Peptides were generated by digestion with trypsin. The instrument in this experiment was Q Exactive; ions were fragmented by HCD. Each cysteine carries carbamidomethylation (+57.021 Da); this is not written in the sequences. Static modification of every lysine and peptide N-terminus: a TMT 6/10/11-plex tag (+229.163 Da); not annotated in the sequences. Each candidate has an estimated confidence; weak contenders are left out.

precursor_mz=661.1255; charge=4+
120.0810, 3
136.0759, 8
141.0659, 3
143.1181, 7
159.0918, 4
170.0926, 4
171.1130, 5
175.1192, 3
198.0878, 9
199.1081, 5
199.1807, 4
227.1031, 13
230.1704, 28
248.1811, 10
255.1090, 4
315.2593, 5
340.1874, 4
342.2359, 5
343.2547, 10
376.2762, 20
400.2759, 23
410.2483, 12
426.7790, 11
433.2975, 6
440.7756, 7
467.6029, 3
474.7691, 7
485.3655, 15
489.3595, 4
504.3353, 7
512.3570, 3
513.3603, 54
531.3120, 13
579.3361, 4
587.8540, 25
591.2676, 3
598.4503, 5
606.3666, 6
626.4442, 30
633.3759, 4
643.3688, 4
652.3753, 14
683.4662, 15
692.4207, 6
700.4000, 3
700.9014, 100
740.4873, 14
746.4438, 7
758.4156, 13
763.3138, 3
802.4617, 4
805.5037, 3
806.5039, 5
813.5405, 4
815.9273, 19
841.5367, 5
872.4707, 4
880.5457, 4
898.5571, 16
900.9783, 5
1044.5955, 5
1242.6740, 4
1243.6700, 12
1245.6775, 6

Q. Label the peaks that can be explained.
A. y10 2+ = 700.9014, b3 = 513.3603, b4 = 626.4442, intact tag = 230.1704, y8 2+ = 587.8540, b2 = 400.2759, y1 = 376.2762, y12 2+ = 815.9273, b8 = 898.5571, b5 = 683.4662, a3 = 485.3655, y9 2+ = 652.3753, b6 = 740.4873, y7 2+ = 531.3120, y11 2+ = 758.4156, internal PE = 227.1031, y5 2+ = 410.2483, b1 = 343.2547, y6 2+ = 474.7691, internal GI-CO = 143.1181, y3 = 606.3666, b7 = 841.5367, a1 = 315.2593, y14 2+ = 900.9783, y7-NH3 = 1044.5955, internal PE-CO = 199.1081, a4 = 598.4503, internal GI = 171.1130, b8-H2O = 880.5457, y5-NH3 = 802.4617, internal PEI = 340.1874, y13 2+ = 872.4707, a7 = 813.5405, y9-H2O 2+ = 643.3688, y8-NH3 2+ = 579.3361, y10 3+ = 467.6029

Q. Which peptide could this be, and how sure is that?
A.
#1 IGIIGGTGLDDPEILEGRTEK | 0.99

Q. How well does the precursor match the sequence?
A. The expected m/z is 661.1258, making the error -0.4 ppm.

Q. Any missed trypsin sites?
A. After R18; 1 in total.

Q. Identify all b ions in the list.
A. b1, b2, b3, b4, b5, b6, b7 and b8.